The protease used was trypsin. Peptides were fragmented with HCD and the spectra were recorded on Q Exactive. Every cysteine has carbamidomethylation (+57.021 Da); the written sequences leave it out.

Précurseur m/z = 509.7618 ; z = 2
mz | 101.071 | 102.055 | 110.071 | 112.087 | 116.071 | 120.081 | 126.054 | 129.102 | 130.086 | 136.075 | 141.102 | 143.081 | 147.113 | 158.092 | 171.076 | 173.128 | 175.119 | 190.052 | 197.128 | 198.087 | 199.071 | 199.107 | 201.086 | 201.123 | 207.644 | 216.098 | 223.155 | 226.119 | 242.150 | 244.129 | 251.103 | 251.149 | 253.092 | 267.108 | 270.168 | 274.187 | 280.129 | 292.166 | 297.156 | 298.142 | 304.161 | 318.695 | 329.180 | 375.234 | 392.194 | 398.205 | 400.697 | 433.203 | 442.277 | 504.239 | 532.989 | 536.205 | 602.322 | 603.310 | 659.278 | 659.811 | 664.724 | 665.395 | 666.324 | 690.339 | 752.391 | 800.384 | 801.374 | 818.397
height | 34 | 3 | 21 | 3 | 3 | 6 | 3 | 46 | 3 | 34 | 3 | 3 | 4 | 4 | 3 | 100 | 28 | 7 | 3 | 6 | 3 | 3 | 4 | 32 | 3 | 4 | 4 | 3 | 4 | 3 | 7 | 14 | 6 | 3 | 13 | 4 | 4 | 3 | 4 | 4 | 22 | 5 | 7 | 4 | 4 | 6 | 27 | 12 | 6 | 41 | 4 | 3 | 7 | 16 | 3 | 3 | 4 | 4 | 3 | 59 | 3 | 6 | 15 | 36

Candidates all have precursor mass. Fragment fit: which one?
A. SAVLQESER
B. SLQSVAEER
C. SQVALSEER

SLQSVAEER (B).

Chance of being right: 0.99
Labelled peaks:
- Q immonium, 101.071
- E immonium, 102.055
- R-NH3 immonium, 112.087
- y1-NH3, 158.092
- a2, 173.128
- y1, 175.119
- int. QS-H2O, 198.087
- int. AE, 201.086
- b2, 201.123
- int. QS, 216.098
- int. LQ, 242.150
- y2, 304.161
- b3, 329.180
- b4-H2O, 398.205
- y7-H2O^2, 400.697
- y3, 433.203
- y4, 504.239
- y5, 603.310
- y6, 690.339
- y7-H2O, 800.384
- y7-NH3, 801.374
- y7, 818.397